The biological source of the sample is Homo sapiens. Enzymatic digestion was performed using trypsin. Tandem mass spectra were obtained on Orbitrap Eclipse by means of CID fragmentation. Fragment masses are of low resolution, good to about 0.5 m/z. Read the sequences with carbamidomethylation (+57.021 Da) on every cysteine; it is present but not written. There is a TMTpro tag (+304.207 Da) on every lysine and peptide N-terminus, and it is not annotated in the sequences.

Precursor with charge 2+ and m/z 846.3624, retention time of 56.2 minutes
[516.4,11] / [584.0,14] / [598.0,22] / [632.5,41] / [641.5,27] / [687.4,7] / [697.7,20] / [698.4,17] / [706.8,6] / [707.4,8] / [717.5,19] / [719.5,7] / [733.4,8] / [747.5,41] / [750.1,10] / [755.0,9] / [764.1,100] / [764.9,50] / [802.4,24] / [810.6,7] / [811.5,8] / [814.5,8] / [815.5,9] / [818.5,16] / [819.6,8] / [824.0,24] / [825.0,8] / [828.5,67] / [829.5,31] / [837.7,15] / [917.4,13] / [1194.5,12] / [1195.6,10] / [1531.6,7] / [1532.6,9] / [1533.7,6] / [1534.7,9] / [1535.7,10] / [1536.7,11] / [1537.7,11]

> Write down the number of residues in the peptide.
Peptide length = 13 residues.

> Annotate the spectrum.
b8^2 at 516.4, b9^2 at 598.0, b10-18^2 at 632.5, b10^2 at 641.5, b4 at 687.4, b11^2 at 706.8, b12^2 at 764.1, b5 at 802.4, b6 at 917.4, b9 at 1194.5, b9 iso1 at 1195.6

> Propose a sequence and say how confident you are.
GGHMDDGGYSMNF, 99%

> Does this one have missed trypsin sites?
Count: 0.

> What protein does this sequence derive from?
RNA-binding motif protein, X chromosome (RBMX, P38159), residues 126 to 138; it is shared, with other genes numbering 1.

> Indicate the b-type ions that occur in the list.
b4, b5, b6, b8, b9, b10, b11 and b12.

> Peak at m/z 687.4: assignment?
m/z 687.4 represents b4, namely the first 4 residues (GGHM), charge 1+.